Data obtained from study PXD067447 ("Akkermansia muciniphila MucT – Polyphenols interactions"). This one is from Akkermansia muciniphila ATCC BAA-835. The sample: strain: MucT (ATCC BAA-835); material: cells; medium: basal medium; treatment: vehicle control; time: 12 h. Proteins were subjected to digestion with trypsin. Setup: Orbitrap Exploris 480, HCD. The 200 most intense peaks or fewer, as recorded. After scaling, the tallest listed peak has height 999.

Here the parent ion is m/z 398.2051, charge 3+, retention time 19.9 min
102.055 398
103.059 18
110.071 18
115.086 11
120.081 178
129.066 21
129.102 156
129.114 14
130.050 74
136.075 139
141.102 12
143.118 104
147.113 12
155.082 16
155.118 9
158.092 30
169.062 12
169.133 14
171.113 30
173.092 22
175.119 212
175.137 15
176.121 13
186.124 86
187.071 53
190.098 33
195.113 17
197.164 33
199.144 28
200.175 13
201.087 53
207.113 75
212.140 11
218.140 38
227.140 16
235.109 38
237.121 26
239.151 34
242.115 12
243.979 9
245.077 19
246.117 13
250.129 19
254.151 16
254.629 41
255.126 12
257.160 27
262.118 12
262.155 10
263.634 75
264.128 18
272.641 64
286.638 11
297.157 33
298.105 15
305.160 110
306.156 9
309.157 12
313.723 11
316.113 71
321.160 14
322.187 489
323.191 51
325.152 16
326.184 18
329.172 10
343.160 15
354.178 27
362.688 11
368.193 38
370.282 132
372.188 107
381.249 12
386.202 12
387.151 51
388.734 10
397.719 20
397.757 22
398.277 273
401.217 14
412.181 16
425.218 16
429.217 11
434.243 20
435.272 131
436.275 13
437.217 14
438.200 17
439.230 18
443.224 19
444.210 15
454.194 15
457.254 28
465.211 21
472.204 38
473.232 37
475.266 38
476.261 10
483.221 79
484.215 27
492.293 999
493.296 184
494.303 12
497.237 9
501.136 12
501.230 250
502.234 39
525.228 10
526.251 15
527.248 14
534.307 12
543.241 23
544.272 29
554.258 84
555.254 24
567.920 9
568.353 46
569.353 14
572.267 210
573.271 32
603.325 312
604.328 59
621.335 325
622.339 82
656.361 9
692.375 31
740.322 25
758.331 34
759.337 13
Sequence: GKADEAEGLFR - confident, 99%
Mods: none; Theoretical neutral mass: 1191.5884 Da; Precursor mass error: +4.2 ppm; Explained intensity: 70%; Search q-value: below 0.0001; Source protein: Ancillary SecYEG translocon subunit/Cell division coordinator CpoB TPR domain-containing protein (Amuc_1056, B2UQZ7); Neutral mass: 1191.593 Da; Order not shown by the fragments: G1-K2
Fragment assignments:
mz,ion
102.06,imm(E)
103.06,imm(E) 13C
120.08,b3-H2O++
129.11,imm(R)
143.12,int(GL-CO)
158.09,y1-NH3
171.11,int(GL)
173.09,int(EA-CO)
175.12,y1
176.12,y1 13C
186.12,b2
187.07,int(AD)
201.09,int(EA)
218.14,y3++
239.15,b3-H2O
242.12,b5-H2O++
245.08,int(DE)
257.16,b3
286.64,b6++
298.11,int(ADE-H2O)
305.16,y2-NH3
316.11,int(ADE)
322.19,y2
323.19,y2 13C
354.18,b4-H2O
372.19,b4
387.15,int(ADEA)
435.27,y3
436.28,y3 13C
444.21,int(KADE)
473.23,a5
475.27,y4-NH3
483.22,b5-H2O
492.29,y4
493.30,y4 13C
494.30,y4 13C2
501.23,b5
502.23,b5 13C
544.27,a6
554.26,b6-H2O
572.27,b6
573.27,b6 13C
603.33,y5-H2O
604.33,y5-H2O 13C
621.34,y5
622.34,y5 13C
692.38,y6
740.32,b8-H2O
758.33,b8
759.34,b8 13C